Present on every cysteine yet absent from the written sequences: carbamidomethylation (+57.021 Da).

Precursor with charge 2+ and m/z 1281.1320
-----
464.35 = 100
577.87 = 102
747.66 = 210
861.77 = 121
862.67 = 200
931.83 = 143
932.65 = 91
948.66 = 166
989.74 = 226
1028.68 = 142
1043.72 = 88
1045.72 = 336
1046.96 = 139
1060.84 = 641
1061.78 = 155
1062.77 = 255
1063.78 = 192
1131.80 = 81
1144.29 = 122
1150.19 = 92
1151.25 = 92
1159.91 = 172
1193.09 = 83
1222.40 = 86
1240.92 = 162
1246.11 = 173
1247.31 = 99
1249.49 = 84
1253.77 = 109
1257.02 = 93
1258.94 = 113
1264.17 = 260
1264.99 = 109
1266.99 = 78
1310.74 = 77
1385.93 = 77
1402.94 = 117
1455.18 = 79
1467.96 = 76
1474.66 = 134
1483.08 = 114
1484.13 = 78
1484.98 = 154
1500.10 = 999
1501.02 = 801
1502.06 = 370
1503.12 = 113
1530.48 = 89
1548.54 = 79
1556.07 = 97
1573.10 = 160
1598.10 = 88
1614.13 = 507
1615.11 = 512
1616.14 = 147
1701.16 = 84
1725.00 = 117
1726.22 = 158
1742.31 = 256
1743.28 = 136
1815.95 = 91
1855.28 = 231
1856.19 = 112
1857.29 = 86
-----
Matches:
1. AFNM[+15.9949]NLLQNPDQVAQNGLLAW[+31.9898]R (high, 85%)
Mods: oxidation on M4 and dioxidation on W21
Formula: C111H173N33O35S
Calculated monoisotopic mass: 2560.2493 Da
Error: +0.1 ppm
Bond coverage: 9 of 21
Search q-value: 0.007
Precursor neutral mass: 2560.249 Da
Order taken from the database: F2-L6, P10-V13, G17-R22
Fragment matches:
-----
464.35 = 100 [none]
577.87 = 102 [none]
747.66 = 210 [y_6]
861.77 = 121 [y_7]
862.67 = 200 [none]
931.83 = 143 [b_8-NH3]
932.65 = 91 [b_8-NH3+i]
948.66 = 166 [b_8]
989.74 = 226 [y_8]
1028.68 = 142 [none]
1043.72 = 88 [none]
1045.72 = 336 [b_9-NH3]
1046.96 = 139 [none]
1060.84 = 641 [y_9]
1061.78 = 155 [y_9+i]
1062.77 = 255 [b_9]
1063.78 = 192 [b_9+i]
1131.80 = 81 [a_10]
1144.29 = 122 [none]
1150.19 = 92 [none]
1151.25 = 92 [none]
1159.91 = 172 [b_10 or y_10]
1193.09 = 83 [none]
1222.40 = 86 [none]
1240.92 = 162 [none]
1246.11 = 173 [y_21^2]
1247.31 = 99 [none]
1249.49 = 84 [none]
1253.77 = 109 [none]
1257.02 = 93 [none]
1258.94 = 113 [none]
1264.17 = 260 [none]
1264.99 = 109 [none]
1266.99 = 78 [none]
1310.74 = 77 [none]
1385.93 = 77 [none]
1402.94 = 117 [b_12 or y_12]
1455.18 = 79 [none]
1467.96 = 76 [none]
1474.66 = 134 [none]
1483.08 = 114 [y_13-NH3]
1484.13 = 78 [none]
1484.98 = 154 [b_13-NH3]
1500.10 = 999 [y_13]
1501.02 = 801 [y_13+i]
1502.06 = 370 [none]
1503.12 = 113 [none]
1530.48 = 89 [none]
1548.54 = 79 [none]
1556.07 = 97 [b_14-NH3]
1573.10 = 160 [b_14]
1598.10 = 88 [none]
1614.13 = 507 [y_14]
1615.11 = 512 [y_14+i]
1616.14 = 147 [none]
1701.16 = 84 [b_15]
1725.00 = 117 [none]
1726.22 = 158 [none]
1742.31 = 256 [y_15]
1743.28 = 136 [y_15+i]
1815.95 = 91 [none]
1855.28 = 231 [y_16]
1856.19 = 112 [y_16+i]
1857.29 = 86 [none]
-----

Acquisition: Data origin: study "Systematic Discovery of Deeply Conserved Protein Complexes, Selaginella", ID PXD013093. Organism: Selaginella moellendorffii. The sample: run type: fraction series; material: green tissue; extract: native protein extract, size exclusion chromatography; fraction: SEC fraction 30. The protease here was trypsin. Instrument used: Orbitrap Fusion Lumos. Expect fragment mass errors of up to 0.5 m/z.